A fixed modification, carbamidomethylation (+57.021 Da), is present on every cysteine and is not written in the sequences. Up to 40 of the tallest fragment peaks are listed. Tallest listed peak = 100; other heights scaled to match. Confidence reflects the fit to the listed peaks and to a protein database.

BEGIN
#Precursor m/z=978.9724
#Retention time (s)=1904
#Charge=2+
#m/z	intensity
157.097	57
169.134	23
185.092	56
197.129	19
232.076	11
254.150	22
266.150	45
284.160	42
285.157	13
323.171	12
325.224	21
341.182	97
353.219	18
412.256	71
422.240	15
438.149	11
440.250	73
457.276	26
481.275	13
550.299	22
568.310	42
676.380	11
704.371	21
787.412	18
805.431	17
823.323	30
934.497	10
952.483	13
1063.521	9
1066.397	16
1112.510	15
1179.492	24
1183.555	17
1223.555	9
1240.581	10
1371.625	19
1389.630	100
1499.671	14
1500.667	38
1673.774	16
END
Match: SPVGVQPILNEHTFCAGM (secure, 99%)
PTMs: only the fixed ones; Mass error: +3.5 ppm; Matched intensity: 83%; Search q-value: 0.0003; From protein: Haptoglobin (HP, P00738); Taxon: Homo sapiens; Measured neutral mass: 1955.930 Da; Peptide ends: one end was not made by the enzyme; Stretches of unproven order: S1-P2, P7-I8, L9-E11, H12-F14, C15-M18
Peak identities:
  157.097 a2
  169.134 internal-PV-28
  185.092 b2
  197.129 internal-PV
  232.076 internal-CA
  254.150 internal-PVG
  266.150 b3-18
  284.160 b3
  285.157 internal-GVQ
  323.171 b4-18
  341.182 b4
  353.219 internal-PVGV
  412.256 a5
  422.240 b5-18
  438.149 y4
  440.250 b5
  481.275 internal-PVGVQ
  550.299 b6-18
  568.310 b6
  704.371 internal-PILNEH
  823.323 y7
  1179.492 y10
  1371.625 y12-18
  1389.630 y12
  1499.671 y13-18
  1500.667 y13-17
  1673.774 y15

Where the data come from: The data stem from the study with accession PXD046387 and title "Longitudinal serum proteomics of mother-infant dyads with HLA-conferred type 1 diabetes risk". The sample was prepared from Homo sapiens. Recorded for this sample: material: serum; clinical group: HLA-conferred type 1 diabetes risk. The peptides result from digestion with trypsin. Fragmentation was carried out by HCD, with Q Exactive HF as the instrument.